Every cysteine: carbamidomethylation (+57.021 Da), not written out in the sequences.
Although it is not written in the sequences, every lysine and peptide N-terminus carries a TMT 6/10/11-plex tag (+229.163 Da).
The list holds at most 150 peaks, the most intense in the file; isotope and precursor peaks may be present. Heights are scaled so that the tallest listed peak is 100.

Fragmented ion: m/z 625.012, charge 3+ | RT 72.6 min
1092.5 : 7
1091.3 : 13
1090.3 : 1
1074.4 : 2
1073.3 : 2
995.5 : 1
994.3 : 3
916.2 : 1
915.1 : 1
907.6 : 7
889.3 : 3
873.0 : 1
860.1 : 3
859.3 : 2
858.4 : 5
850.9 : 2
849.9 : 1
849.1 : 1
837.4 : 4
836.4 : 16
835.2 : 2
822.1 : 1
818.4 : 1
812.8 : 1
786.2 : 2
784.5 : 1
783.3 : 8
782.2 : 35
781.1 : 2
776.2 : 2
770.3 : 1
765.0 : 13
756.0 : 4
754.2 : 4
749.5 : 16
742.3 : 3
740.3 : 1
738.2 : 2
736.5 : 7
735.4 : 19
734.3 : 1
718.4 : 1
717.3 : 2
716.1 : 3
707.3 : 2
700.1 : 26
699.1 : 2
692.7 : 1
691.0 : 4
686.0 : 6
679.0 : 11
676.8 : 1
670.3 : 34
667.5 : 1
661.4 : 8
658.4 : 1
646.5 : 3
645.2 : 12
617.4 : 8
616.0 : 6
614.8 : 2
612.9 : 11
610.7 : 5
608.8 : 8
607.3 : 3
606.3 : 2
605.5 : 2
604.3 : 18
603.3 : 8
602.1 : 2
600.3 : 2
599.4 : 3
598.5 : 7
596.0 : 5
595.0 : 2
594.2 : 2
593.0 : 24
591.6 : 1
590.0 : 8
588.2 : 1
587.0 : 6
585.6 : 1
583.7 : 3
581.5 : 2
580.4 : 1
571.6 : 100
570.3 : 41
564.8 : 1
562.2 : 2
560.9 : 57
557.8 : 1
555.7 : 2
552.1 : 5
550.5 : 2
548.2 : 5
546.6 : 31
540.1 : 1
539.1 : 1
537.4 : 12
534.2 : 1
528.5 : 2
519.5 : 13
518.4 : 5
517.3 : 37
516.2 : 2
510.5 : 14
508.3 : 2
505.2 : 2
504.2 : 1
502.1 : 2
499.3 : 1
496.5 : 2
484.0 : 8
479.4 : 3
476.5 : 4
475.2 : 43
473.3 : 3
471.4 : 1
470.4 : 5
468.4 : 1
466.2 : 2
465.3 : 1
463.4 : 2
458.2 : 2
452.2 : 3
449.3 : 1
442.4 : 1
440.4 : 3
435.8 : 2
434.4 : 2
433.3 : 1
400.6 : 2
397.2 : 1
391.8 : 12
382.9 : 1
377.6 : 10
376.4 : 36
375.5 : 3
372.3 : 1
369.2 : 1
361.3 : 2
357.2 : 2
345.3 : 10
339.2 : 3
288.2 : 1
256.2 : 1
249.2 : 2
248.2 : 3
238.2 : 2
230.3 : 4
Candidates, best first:
1) N[Deamidated]GDQHPSATLFVK (prob. 99%)
PTMs: deamidation on N1; Formula: C78[13C]8H135N19[15N]2O25; Protein match: 1-phosphatidylinositol 4,5-bisphosphate phosphodiesterase delta-1 (PLCD1, P51178); Organism: Homo sapiens
Marked peaks: 376.4 -> y1 | 475.2 -> y2 | 735.4 -> y4 | 836.4 -> y5 | 907.6 -> y6 | 1091.3 -> y8 | 546.6 -> y8^2 | 679.0 -> y10^2 | 765.0 -> y12^2 | 345.3 -> b1 | 517.3 -> b3 | 645.2 -> b4 | 782.2 -> b5 | 391.8 -> b5^2 | 519.5 -> b8^2 | 570.3 -> b9^2 | 700.1 -> b11^2 | 749.5 -> b12^2 | 604.3 -> y3-H2O | 537.4 -> y8-H2O^2 | 560.9 -> b9-H2O^2 | 518.4 -> b3 iso1 | 783.3 -> b5 iso1 | 837.4 -> y5 iso1 | 1092.5 -> y8 iso1

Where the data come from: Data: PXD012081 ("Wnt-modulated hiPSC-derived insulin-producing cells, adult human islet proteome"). Species: Homo sapiens. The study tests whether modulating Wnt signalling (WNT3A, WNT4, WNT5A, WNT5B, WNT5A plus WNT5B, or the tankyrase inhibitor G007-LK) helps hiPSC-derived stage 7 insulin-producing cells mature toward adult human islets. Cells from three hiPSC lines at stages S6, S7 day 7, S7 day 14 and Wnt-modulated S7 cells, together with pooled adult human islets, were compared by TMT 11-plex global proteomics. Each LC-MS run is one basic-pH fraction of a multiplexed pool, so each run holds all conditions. Experimental condition: run type: fraction series; material: hiPSC-derived pancreatic endocrine cells and adult pancreatic islets (mixed in TMT pool); extract: basic pH reversed-phase peptide fraction. The proteins had been digested by trypsin. Tandem mass spectra were obtained on Orbitrap Fusion by means of CID fragmentation. Low-resolution MS/MS; allow 0.5 m/z on fragment masses.